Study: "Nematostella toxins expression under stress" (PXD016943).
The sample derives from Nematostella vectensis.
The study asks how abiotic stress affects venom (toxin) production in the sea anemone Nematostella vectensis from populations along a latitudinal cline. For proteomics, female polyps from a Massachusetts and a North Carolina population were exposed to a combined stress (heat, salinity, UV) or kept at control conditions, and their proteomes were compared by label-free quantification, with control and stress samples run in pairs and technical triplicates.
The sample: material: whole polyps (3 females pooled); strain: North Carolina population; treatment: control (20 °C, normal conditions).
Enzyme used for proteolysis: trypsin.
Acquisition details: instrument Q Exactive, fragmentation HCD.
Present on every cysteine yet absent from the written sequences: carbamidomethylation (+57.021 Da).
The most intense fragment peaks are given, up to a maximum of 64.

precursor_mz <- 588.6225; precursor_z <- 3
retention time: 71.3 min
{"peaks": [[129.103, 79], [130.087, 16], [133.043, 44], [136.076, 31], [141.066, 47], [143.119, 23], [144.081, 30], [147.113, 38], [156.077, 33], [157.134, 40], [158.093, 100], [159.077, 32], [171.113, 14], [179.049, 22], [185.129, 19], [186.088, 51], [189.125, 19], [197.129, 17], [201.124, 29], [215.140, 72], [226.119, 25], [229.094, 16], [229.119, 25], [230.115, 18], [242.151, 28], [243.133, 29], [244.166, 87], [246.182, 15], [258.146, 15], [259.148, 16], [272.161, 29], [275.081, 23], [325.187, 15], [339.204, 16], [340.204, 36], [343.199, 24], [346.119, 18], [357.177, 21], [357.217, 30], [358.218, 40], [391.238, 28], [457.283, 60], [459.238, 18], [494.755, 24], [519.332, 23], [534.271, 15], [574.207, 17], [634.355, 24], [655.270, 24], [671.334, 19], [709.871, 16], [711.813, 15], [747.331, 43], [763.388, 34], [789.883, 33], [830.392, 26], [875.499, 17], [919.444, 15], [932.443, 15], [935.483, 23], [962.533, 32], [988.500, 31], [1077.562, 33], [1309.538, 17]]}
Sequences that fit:
  NACNNLDSGALDKFPK [99%]
Mods: only the fixed ones
Chemical formula: C74H118N22O26S
Calculated mass: 1762.8308 Da
Error: +8.4 ppm
Explained intensity: 39%
Bond coverage: 11 of 15
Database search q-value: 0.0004
Taxon: Nematostella vectensis
Measured neutral mass: 1762.846 Da
Termini: one end was not made by the enzyme
Peak identities:
- 147.11: y1
- 244.17: y2
- 391.24: y3
- 519.33: y4
- 634.36: y5
- 875.50: y8
- 962.53: y9
- 1077.56: y10
- 709.87: y13(2+)
- 789.88: y14(2+)
- 186.09: b2
- 346.12: b3
- 574.21: b5
- 129.10: y1-H2O
- 130.09: y1-NH3
- 158.09: a2
- 242.15: GAL internal
- 357.18: GALD internal
- 357.22: LDK internal
- 133.04: imm(C(cam))